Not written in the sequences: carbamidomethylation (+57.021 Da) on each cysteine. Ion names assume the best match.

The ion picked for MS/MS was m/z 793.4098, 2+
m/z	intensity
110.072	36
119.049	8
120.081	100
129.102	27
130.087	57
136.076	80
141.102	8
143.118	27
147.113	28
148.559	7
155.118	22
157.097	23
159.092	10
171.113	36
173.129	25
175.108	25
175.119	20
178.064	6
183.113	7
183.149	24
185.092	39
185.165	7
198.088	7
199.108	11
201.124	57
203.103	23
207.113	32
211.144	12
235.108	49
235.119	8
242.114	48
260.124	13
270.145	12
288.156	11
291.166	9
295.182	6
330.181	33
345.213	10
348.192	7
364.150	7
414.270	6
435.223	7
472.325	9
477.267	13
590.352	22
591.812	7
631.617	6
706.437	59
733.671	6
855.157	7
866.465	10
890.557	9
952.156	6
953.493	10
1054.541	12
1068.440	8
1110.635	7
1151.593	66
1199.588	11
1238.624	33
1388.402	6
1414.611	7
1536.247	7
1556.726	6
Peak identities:
  120.081 immonium F
  129.102 y1-H2O
  130.087 y1-NH3
  147.113 y1
  207.113 a2
  235.108 b2
  270.145 int(SIS-H2O)
  288.156 int(SIS)
  291.166 y3
  330.181 b3-H2O
  348.192 b3
  364.150 int(SFE)
  435.223 b4
  477.267 y5
  590.352 y6
  866.465 y8
  953.493 y9
  1054.541 y10
  1151.593 y11
  1238.624 y12
Candidate: FSISPTSFELSVGSK (0.99)
PTMs: none; Elemental formula: C72H112N16O24; Monoisotopic mass: 1584.8035 Da

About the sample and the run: Enzyme used for proteolysis: trypsin. The spectra were recorded on Q Exactive.